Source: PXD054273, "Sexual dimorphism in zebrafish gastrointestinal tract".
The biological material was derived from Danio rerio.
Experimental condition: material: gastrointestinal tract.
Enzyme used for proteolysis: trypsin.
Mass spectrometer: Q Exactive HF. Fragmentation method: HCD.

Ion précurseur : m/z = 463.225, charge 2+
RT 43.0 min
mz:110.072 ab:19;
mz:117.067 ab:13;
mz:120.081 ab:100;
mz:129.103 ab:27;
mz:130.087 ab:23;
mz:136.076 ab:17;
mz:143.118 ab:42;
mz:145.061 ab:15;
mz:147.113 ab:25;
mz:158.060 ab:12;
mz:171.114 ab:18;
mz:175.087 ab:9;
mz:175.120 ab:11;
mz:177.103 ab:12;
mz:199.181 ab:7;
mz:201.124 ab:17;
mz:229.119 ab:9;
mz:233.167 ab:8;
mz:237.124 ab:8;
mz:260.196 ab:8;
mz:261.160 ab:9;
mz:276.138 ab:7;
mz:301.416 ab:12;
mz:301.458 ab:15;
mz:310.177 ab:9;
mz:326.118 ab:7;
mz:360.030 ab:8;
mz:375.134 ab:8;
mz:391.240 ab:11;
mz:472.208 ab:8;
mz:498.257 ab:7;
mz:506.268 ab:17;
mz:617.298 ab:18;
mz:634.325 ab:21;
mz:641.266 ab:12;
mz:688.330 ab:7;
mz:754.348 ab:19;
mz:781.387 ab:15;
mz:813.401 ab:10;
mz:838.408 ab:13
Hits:
1) SGFQDMLK: 99%
Theoretical neutral mass: 924.4375 Da
Explained intensity: 50%
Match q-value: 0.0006
Source protein: ATP synthase subunit g (atp5l, Q6P6E0)
Protein positions: 51-58
Species: Danio rerio
Observed mass: 924.435 Da
Specificity: one end was not made by the enzyme
Residues the ladder does not order: none
Ions assigned: 120.08 -> F immonium, 129.10 -> y1-H2O, 147.11 -> y1, 130.09 -> y1-NH3, 634.33 -> y5, 617.30 -> y5-NH3, 506.27 -> y4, 145.06 -> b2, 781.39 -> y6, 117.07 -> a2, 838.41 -> y7, 391.24 -> y3, 260.20 -> y2, 375.13 -> int(QDM)